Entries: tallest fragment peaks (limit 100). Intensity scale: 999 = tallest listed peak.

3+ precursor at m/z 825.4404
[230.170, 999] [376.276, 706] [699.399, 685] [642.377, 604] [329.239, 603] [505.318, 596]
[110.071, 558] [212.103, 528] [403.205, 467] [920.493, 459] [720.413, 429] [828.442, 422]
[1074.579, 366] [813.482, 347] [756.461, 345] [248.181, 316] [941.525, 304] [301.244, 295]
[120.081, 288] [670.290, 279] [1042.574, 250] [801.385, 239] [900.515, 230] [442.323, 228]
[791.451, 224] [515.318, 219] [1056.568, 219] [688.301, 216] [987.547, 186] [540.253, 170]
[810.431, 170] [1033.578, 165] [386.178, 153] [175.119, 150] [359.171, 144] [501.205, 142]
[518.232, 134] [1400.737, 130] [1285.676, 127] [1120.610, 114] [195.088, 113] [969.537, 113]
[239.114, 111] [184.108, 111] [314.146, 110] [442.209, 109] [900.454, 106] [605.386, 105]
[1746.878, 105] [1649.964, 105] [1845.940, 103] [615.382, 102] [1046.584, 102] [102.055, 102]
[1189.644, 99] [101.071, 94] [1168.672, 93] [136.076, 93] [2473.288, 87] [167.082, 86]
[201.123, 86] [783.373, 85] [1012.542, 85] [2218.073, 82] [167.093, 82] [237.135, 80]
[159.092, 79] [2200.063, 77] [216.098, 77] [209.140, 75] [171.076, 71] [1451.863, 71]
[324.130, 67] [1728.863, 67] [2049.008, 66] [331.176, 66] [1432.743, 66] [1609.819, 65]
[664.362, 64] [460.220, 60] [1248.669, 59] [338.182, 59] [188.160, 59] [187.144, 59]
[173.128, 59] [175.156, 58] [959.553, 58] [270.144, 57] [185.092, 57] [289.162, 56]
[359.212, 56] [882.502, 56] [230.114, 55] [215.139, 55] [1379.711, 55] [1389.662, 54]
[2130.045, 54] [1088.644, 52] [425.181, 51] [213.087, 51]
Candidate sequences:
* [TMT6plex]-VWQLGSSSPNFTLEGHEK[TMT6plex], 99%
Modified residues: a TMT 6/10/11-plex tag on the N-terminus and a TMT 6/10/11-plex tag on K18 | Molecular formula: C106[13C]8H174N26[15N]2O33 | Calculated mass: 2473.3007 Da | Precursor mass error: -0.5 ppm | Share of listed intensity explained: 61% | From protein: Coatomer subunit beta' (COPB2, P35606) | Position in protein: 169-186 | Protein's organism: Homo sapiens | Neutral mass: 2473.299 Da | Order not shown by the fragments: Q3-L4, P9-N10
Fragment assignments: 101.07 = immonium Q, 102.06 = immonium E, 110.07 = immonium H, 120.08 = immonium F, 159.09 = immonium W, 167.08 = int SP-H2O, 167.09 = int GH-CO, 184.11 = int PN-CO, 185.09 = int SP, 187.14 = int TL-CO, 195.09 = int GH, 212.10 = int PN, 215.14 = int TL, 230.17 = whole tag, 301.24 = a1+, 324.13 = int EGH, 329.24 = b1+, 359.17 = int PNF, 376.28 = y1+, 460.22 = int PNFT, 505.32 = y2+, 515.32 = b2+, 615.38 = a3+, 642.38 = y3+, 699.40 = y4+, 756.46 = b4+, 810.43 = y5-H2O+, 813.48 = b5+, 828.44 = y5+, 882.50 = b6-H2O+, 900.52 = b6+, 941.53 = y6+, 959.55 = a7+, 969.54 = b7-H2O+, 987.55 = b7+, 1042.57 = y7+, 1046.58 = a8+, 1056.57 = b8-H2O+, 1074.58 = b8+, 1189.64 = y8+, 1285.68 = b10+, 1400.74 = y10+, 1432.74 = b11+

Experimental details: Source organism: Homo sapiens. Recorded for this sample: material: esophageal biopsy; multiplexed: Barrett's esophagus, paired adjacent normal and non-Barrett's control biopsies. Proteins were cut into peptides with trypsin. The peptides were measured on Q Exactive HF-X. Note that fragments of known charge are reported as if singly charged.